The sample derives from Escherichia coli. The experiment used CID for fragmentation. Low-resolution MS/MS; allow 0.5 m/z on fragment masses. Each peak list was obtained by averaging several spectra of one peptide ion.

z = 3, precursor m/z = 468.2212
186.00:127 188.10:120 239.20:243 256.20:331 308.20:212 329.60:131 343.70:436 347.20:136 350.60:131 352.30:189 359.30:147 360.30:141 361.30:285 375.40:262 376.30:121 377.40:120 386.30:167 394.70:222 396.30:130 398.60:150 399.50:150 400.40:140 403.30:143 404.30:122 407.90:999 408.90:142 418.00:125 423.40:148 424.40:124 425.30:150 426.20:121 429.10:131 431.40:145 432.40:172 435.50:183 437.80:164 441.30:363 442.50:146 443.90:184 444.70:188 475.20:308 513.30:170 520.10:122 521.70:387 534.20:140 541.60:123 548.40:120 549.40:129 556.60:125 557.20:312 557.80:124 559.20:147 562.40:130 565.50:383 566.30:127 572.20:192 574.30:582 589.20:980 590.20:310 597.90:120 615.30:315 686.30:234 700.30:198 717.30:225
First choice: VRPDM[+15.9949]AQNNADR, confident, 99%
Mods: oxidation on M5 | Monoisotopic mass: 1401.6419 Da | Bonds covered: 7 of 11 | Protein: Antigen 43 (flu, P39180) | Location: 615-626 | Taxon: Escherichia coli
Fragment ions:
256.20	b2
308.20	b5++
343.70	b6++
359.30	y6++
361.30	y3
394.70	y7++
407.90	b7++
475.20	y4
521.70	b9++
557.20	b10++
572.20	y5-NH3
574.30	y10++
589.20	y5
590.20	y5 isotope
615.30	b5
686.30	b6
717.30	y6